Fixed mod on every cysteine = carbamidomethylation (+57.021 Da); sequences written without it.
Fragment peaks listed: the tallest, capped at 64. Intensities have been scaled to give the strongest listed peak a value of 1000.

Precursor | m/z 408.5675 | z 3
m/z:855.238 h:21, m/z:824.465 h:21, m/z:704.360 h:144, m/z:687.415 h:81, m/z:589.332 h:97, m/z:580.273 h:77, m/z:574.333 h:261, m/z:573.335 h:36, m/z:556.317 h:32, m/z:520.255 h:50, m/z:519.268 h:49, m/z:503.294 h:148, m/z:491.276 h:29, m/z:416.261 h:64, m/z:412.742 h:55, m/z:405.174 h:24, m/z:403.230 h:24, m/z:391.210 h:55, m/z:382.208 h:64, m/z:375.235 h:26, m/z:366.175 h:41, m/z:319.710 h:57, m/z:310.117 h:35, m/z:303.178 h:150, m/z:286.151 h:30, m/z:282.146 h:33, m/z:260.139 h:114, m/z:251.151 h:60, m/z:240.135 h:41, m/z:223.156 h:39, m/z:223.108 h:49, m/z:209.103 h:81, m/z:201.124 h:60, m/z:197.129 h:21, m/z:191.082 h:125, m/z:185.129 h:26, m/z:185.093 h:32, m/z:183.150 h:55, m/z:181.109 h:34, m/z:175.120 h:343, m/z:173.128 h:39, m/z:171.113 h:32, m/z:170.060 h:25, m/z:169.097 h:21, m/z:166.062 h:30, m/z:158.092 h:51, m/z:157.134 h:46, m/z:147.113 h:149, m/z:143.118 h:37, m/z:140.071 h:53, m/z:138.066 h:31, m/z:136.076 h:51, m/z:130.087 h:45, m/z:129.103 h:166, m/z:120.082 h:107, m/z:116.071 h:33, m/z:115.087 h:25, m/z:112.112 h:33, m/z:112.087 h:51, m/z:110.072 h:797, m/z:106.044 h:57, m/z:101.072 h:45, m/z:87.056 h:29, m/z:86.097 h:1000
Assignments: 175.12: y1; 303.18: y3; 416.26: y4; 503.29: y5; 574.33: y6; 687.42: y7; 824.47: y8; 412.74: y8²⁺; 158.09: y1-NH3; 286.15: y3-NH3; 556.32: y6-H2O; 382.21: b4-H2O; 519.27: b5-H2O; 520.26: b5-NH3; 260.14: b5-H2O²⁺; 101.07: a1; 143.12: internal VA-CO; 157.13: internal LA-CO; 171.11: internal VA; 173.13: internal TV-CO; 181.11: internal AH-CO; 185.13: internal LA; 201.12: internal TV; 209.10: internal AH; 223.16: internal HL-CO; 251.15: internal HL; 86.10: imm. L/I; 110.07: imm. H; 112.09: imm. R-NH3
Call: QTVAHLASLGAR
Confidence in the match: very high, 99%
PTMs: none; Calculated mass: 1222.6782 Da; Precursor mass error: +2.0 ppm; Explained intensity: 67%; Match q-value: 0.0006; From protein: RNA methyltransferase (SRIMR7_09785, A0ABY3Z1S0)

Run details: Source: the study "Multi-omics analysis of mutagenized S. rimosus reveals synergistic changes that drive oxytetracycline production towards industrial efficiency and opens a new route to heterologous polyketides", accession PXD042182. Sample source (organism): Streptomyces rimosus subsp. rimosus. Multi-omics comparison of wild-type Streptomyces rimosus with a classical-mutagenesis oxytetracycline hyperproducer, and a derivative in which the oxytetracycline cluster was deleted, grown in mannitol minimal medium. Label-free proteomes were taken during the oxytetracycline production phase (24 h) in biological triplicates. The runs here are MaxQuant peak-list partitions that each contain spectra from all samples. Recorded for this sample: material: cells. The protein sample was treated with trypsin for digestion. Source instrument: Q Exactive HF. Multiply charged fragments may be listed at their singly charged m/z, since the data were charge-deconvoluted.